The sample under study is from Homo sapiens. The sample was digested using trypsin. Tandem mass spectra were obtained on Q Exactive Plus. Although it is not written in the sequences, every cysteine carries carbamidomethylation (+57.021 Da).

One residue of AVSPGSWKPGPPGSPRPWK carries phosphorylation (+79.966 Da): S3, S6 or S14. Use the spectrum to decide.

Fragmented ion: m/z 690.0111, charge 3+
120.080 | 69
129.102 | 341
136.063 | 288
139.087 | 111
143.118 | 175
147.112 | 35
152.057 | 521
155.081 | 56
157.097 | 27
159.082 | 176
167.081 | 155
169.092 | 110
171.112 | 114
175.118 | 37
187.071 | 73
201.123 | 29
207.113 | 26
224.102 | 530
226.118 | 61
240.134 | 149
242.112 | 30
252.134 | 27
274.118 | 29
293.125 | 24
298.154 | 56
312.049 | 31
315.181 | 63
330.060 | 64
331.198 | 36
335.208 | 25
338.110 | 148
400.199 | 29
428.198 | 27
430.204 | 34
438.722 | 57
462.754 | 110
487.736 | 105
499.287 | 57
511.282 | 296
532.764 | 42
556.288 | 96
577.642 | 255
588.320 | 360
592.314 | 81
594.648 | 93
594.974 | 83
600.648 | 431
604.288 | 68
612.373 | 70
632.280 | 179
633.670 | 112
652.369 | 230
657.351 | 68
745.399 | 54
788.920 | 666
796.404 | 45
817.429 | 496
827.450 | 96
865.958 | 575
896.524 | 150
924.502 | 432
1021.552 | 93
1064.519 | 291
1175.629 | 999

The location is S3: AVS[+79.9663]PGSWKPGPPGSPRPWK. What is seen for y14²⁺ at 788.920, y15²⁺ at 817.429 and y16²⁺ at 865.958 fits S3 and does not fit S6. The ion evidence from y14²⁺ at 788.920, y16²⁺ at 865.958 and y11 at 1175.629 matches a modified S3 and not a modification on S14.

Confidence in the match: confident, 99%
Ions assigned: y1-H2O = 129.102, a2 = 143.118, y1 = 147.112, int PG = 155.081, b2 = 171.112, y3-NH3²⁺ = 207.113, int PGS-H2O = 224.102, b3-H3PO4 = 240.134, int PGS = 242.112, int PGP = 252.134, int SW = 274.118, y2-H2O = 315.181, b3 = 338.110, y8²⁺ = 462.754, y9²⁺ = 511.282, int PGSWK = 556.288, y16³⁺ = 577.642, y11²⁺ = 588.320, int PPGSPR = 592.314, y12²⁺ = 652.369, precursor-H3PO4³⁺ = 657.351, y13²⁺ = 745.399, y14²⁺ = 788.920, y15²⁺ = 817.429, y7 = 827.450, y16²⁺ = 865.958, y8 = 924.502, y9 = 1021.552, y11 = 1175.629